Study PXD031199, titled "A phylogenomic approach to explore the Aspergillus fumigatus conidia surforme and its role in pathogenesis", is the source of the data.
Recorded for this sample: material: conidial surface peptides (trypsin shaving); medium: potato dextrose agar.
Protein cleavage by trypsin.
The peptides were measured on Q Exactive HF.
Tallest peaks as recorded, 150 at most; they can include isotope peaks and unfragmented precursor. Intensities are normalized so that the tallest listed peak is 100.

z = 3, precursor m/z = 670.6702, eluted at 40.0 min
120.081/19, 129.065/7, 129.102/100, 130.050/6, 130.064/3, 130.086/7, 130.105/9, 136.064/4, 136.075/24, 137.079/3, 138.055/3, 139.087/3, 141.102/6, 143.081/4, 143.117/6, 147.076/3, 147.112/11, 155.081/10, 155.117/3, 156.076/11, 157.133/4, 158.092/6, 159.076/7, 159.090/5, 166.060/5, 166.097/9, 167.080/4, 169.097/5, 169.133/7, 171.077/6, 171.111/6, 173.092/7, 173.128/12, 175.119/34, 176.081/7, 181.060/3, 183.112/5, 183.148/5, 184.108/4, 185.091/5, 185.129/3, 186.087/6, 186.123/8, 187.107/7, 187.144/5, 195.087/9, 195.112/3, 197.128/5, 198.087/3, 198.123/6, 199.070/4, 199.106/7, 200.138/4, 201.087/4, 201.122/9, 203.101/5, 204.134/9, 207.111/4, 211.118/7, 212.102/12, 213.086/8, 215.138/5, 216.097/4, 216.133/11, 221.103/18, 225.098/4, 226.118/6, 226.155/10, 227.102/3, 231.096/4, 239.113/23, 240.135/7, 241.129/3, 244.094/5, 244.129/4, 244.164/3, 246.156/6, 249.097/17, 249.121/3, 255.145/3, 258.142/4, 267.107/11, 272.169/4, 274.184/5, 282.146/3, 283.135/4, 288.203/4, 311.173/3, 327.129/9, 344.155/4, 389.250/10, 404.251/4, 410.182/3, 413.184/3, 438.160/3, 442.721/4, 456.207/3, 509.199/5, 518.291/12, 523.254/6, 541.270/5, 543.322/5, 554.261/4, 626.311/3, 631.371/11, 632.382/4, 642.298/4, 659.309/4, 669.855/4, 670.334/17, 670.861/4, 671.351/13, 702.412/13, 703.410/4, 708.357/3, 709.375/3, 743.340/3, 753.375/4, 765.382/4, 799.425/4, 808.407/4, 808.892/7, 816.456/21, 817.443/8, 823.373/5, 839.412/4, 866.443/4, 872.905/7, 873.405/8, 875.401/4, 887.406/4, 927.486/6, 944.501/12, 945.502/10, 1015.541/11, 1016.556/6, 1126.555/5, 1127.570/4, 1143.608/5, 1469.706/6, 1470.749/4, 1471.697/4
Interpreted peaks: 175.119 y1 +R, 288.203 y2 +I, 389.250 y3 +T, 518.291 y4 +E, 631.371 y5 +L, 702.412 y6 +A, 816.456 y7 +N, 944.501 y8 +Q, 1015.541 y9 +A, 1143.608 y10 +Q, 799.425 y14^2, 239.113 b2 +HT, 541.270 b5 +SSK, 158.092 y1-NH3, 186.123 y3-H2O^2, 927.486 y8-NH3, 221.103 b2-H2O, 198.087 b4-H2O^2, 523.254 b5-H2O, 211.118 a2, 327.129 int PND, 703.410 y6 M+1, 945.502 y8 M+1
Proposed peptide: HTSSKPNDQAQNALETIR 0.99
Modifications: none; Molecular formula: C82H136N28O31; Calculated mass: 2008.9926 Da; Residues the ladder does not order: H1-T2, P6-D8